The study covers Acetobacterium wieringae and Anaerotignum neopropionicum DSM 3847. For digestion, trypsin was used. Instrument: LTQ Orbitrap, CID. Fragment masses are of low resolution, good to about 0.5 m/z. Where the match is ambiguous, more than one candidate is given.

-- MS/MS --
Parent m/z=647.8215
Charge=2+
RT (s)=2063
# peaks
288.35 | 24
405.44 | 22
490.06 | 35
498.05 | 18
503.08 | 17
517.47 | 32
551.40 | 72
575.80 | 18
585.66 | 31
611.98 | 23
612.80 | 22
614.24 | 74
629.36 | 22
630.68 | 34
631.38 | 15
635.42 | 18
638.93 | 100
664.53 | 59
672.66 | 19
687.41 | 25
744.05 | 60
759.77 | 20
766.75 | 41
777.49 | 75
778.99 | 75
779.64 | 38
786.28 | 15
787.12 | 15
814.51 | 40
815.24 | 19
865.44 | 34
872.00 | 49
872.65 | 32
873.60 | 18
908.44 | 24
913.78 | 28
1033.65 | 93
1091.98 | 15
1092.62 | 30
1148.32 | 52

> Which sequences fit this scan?
1) AMDAEIIEQFK 0.99

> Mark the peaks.
638.93 = prec-H2O++; 777.49 = y(6); 551.40 = y(4); 664.53 = y(5); 1092.62 = y(9); 631.38 = b(6)

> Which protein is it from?
2,3-diketo-L-gulonate-binding periplasmic protein YiaO (yiaO_4, A0A136WDE6, Anaerotignum neopropionicum), residues 294 to 304.

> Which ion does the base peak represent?
m/z 638.93 is identified as prec-H2O++, representing the whole peptide after loss of water.

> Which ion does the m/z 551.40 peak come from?
The ion y(4) accounts for m/z 551.40: the last 4 residues (EQFK), charge 1+.